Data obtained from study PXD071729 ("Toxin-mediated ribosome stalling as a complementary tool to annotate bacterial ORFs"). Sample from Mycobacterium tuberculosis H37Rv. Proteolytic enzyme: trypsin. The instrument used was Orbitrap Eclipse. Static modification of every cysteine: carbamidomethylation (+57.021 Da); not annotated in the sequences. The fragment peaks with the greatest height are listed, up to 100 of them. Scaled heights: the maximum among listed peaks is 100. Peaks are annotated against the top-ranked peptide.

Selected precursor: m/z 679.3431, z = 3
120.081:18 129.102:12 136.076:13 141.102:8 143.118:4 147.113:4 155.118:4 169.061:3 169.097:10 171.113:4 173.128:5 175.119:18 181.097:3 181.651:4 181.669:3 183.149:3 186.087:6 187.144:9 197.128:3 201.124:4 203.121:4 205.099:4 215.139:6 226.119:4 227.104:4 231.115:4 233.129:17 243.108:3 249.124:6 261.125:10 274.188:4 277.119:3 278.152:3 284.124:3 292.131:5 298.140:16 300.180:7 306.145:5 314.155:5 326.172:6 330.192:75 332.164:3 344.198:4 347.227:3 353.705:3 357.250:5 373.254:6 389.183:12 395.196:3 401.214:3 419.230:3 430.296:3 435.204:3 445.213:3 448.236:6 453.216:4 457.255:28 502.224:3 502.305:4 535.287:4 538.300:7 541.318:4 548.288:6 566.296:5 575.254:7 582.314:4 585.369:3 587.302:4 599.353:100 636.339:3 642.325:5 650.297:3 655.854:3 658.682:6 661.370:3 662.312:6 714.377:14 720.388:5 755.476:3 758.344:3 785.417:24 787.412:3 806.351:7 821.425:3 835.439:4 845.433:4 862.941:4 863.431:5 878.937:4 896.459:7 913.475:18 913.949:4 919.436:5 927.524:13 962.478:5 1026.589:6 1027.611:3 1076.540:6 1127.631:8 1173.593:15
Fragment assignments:
175.119	y1
274.188	y2
373.254	y3
599.353	y5
300.180	y5++
714.377	y6
785.417	y7
913.475	y8
1076.540	y9
1173.593	y10
587.302	y10++
215.139	b2
419.230	b4
566.296	b5
863.431	b8
448.236	y8-H2O++
197.128	b2-H2O
344.198	b3-H2O
548.288	b5-H2O
187.144	a2
538.300	a5
835.439	a8
141.102	int(PA-CO)
169.097	int(PA)
205.099	int(FG)
227.104	int(EP)
231.115	int(TF-H2O)
233.129	int(PY-CO)
249.124	int(TF)
261.125	int(PY)
284.124	int(ADP)
292.131	int(YQ)
298.140	int(PAE)
306.145	int(TFG)
326.172	int(PEV)
389.183	int(PYQ)
395.196	int(PAEP)
445.213	int(FPAE)
453.216	int(TFGF)
120.081	imm F
136.076	imm Y
Match: LTFGFPAEPYQADPEVVR (0.99)
Modified residues: none
Molecular formula: C95H138N22O28
Error: +1.2 ppm
Protein's organism: Mycobacterium tuberculosis
Neutral mass: 2035.007 Da
Stretches of unproven order: L1-T2, F3-G4, P6-E8, P14-E15